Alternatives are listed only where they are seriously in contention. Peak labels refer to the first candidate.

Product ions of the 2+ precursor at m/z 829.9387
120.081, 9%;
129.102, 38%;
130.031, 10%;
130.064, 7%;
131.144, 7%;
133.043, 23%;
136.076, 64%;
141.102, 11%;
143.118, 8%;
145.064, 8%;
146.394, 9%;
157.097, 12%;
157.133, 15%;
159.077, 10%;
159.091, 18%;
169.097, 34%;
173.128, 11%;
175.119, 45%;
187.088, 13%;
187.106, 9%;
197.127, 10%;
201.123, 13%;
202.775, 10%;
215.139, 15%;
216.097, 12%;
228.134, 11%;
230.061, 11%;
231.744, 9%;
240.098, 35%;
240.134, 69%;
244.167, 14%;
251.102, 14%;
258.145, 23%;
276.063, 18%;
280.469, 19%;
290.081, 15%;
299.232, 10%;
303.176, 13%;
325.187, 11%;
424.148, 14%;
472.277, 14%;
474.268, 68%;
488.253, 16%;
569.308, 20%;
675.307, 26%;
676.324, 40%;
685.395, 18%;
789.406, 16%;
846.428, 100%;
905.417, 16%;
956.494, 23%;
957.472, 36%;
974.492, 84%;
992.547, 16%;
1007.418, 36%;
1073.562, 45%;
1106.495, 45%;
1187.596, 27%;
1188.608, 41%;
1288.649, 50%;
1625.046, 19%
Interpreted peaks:
- 175.12: y1+
- 474.27: y4+
- 676.32: y6+
- 789.41: y7+
- 846.43: y8+
- 974.49: y9+
- 1073.56: y10+
- 1187.60: y11+
- 1288.65: y12+
- 187.11: b2+
- 258.15: b3+
- 472.28: b5+
- 685.40: b7+
- 956.49: y9-H2O+
- 957.47: y9-NH3+
- 169.10: b2-H2O+
- 240.13: b3-H2O+
- 159.08: int(SA)
- 173.13: int(LS-CO)
- 197.13: int(LT-H2O)
- 201.12: int(LS)
- 215.14: int(LT)
- 216.10: int(TN)
- 228.13: int(VQ)
Match: VSALTNVQGLSDAVER (firm)
Mods: none | Molecular formula: C69H119N21O26 | Mass error: -0.4 ppm | Intensity explained: 54% | Bonds covered: 11 of 15 | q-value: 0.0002 | Protein: Alpha-2-macroglobulin domain-containing protein (RRG08_025320, A0AAE1AAH8) | Observed mass: 1657.863 Da

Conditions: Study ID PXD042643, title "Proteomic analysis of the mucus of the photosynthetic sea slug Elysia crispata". The sample under study is from Elysia crispata. Sample details: material: mucus; time: adult. Digestion: trypsin. Mass spectrometer Q Exactive, fragmentation HCD.